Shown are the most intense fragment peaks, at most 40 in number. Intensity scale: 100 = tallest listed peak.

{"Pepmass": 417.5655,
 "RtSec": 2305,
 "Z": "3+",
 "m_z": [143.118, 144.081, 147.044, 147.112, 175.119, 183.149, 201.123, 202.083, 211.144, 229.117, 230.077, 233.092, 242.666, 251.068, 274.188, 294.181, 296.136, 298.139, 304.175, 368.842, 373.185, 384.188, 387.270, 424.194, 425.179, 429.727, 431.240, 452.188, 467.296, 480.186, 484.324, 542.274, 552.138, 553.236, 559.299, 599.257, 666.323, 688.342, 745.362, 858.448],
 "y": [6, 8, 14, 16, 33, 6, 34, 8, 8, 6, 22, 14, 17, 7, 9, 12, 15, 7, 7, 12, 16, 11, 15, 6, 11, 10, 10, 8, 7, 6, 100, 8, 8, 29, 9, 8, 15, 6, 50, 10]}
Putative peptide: TH[Carbamidomethyl]EQLTPLVR 55%; alternatively [Carbamidomethyl]-THEQLTPLVR 15%
Ions assigned for the leading candidate: 175.119 (y1), 183.149 (int. PL-28), 211.144 (int. PL), 242.666 (y4^2+), 274.188 (y2), 296.136 (b2), 384.188 (b6^2+), 387.270 (y3), 425.179 (b3), 452.188 (int. H[Carbamidomethyl]EQ), 467.296 (y4-17), 484.324 (y4), 553.236 (b4), 666.323 (b5)

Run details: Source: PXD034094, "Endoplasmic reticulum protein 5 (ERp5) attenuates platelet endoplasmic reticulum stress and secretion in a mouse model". Sample organism: Mus musculus. Recorded for this sample: genotype: wild type; material: platelet releasate; treatment: thrombin 0.5 U/ml; time: 5 min; sex: male. Proteolysis was carried out with trypsin. Run on Q Exactive HF, fragmented with HCD.